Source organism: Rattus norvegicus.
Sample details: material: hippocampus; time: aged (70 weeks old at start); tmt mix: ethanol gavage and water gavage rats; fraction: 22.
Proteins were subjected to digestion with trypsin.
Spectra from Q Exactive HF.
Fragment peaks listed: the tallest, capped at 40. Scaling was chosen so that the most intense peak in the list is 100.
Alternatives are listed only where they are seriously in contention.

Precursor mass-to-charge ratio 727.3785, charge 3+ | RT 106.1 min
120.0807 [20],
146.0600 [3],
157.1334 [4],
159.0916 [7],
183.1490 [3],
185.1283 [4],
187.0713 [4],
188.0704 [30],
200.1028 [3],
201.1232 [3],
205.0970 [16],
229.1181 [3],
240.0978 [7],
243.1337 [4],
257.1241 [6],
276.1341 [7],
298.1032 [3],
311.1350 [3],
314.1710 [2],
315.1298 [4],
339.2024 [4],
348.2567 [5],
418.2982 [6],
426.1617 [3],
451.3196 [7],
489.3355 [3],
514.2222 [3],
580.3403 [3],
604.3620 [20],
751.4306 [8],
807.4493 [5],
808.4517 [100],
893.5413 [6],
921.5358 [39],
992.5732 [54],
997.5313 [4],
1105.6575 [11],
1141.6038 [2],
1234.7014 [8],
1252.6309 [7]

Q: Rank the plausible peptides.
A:
- [+304.2071]-LADFGLAIEVEGEQQAW: 99%

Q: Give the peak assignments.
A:
120.0807 immonium F
157.1334 int(LA-CO)
159.0916 immonium W
185.1283 int(LA)
187.0713 int(AD)
200.1028 int(QA)
201.1232 int(EV-CO)
205.0970 y1
229.1181 int(EV)
243.1337 int(IE)
257.1241 int(QQ)
276.1341 y2
314.1710 int(AIE)
315.1298 int(GEQ)
418.2982 b1
489.3355 b2
604.3620 b3
751.4306 b4
808.4517 b5
893.5413 a6
921.5358 b6
992.5732 b7
1105.6575 b8
1234.7014 b9

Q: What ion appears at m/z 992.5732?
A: The peak at m/z 992.5732 is the ion b7, which here means the first 7 residues (LADFGLA), charge 1+.

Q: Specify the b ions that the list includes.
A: b1, b2, b3, b4, b5, b6, b7, b8 and b9.